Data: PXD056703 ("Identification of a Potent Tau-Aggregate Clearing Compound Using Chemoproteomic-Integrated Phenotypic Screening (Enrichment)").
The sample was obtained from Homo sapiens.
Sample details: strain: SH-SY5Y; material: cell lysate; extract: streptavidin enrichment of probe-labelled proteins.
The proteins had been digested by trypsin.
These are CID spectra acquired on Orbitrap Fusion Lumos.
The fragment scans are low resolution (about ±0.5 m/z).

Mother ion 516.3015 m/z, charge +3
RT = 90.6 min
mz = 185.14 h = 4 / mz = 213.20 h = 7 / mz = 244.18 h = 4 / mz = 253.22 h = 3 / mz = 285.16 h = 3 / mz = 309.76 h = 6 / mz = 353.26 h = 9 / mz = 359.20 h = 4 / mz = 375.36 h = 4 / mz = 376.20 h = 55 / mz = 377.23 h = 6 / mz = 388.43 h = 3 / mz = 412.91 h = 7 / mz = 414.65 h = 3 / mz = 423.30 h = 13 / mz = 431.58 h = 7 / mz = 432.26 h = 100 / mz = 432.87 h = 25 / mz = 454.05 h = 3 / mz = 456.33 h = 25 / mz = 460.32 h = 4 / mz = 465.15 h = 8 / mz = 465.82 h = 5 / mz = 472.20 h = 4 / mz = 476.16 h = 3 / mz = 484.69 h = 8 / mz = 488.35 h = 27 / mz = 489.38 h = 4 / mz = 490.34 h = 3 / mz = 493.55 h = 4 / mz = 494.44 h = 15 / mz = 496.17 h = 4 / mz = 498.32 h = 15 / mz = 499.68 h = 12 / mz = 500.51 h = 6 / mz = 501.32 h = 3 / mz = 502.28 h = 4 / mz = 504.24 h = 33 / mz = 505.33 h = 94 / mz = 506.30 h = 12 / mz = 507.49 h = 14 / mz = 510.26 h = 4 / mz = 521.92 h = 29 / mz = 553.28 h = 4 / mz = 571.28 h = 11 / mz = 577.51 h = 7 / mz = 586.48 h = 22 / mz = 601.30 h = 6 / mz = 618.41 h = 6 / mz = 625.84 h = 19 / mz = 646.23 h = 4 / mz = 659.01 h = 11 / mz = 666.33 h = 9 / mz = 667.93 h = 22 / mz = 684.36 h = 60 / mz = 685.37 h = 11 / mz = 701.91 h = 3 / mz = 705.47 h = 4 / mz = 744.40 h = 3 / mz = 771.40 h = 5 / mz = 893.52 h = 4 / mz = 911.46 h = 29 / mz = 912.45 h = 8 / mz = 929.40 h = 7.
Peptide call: VLSEAAISASLEK[TMT6plex]
Posterior probability: 99%
Lower-ranked matches: -
Modifications: a TMT 6/10/11-plex tag on K13; Theoretical neutral mass: 1545.8817 Da; Intensity explained: 70%; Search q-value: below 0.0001; Protein match: Fatty acid CoA ligase Acsl3 (ACSL3, O95573); Precursor neutral mass: 1545.883 Da; Order taken from the database: V1-L2, S3-A6
Matched peaks: a2 (185.14), b2 (213.20), y4 2+ (353.26), y1-NH3 (359.20), y1 (376.20), y6-H2O 2+ (423.30), y6 2+ (432.26), b10-H2O 2+ (456.33), b10 2+ (465.15), y2-NH3 (488.35), y2-NH3 iso1 (489.38), y2 (505.33), y2 iso1 (506.30), b11 2+ (521.92), b6-H2O (553.28), b6 (571.28), b12 2+ (586.48), y3-NH3 (601.30), y3 (618.41), y11-H2O 2+ (659.01), b7-H2O (666.33), y11 2+ (667.93), b7 (684.36), b7 iso1 (685.37), y4 (705.47), b8 (771.40), b10-H2O (911.46), b10-H2O iso1 (912.45), b10 (929.40)